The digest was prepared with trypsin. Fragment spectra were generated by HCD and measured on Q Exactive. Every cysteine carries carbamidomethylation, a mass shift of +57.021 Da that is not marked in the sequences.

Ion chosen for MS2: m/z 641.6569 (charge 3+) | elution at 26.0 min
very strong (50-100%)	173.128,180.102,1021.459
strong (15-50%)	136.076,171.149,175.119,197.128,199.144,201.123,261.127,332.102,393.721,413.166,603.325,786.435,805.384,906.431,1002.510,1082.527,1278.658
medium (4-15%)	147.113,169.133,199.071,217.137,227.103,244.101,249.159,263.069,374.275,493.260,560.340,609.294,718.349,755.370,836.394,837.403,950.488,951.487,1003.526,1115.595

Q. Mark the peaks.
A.
immonium Y: 136.076
y(1): 147.113
a(2): 173.128
b(2): 201.123
int(GNC): 332.102
y(3): 374.275
y(7)^2: 393.721
int(PEAD): 413.166
y(5): 560.340
y(7): 786.435
y(9): 1002.510
y(10): 1115.595
y(11): 1278.658

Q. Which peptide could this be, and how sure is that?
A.
1. SLGNCIYLSEPEADVKK (0.99)
Probable second peptide in the scan: LM[+15.9949]DTSDEWIR [z=2] - y(1) 175.119, b(2) 261.127, y(4) 603.325, y(5) 718.349, y(6) 805.384, y(7) 906.431, y(8) 1021.459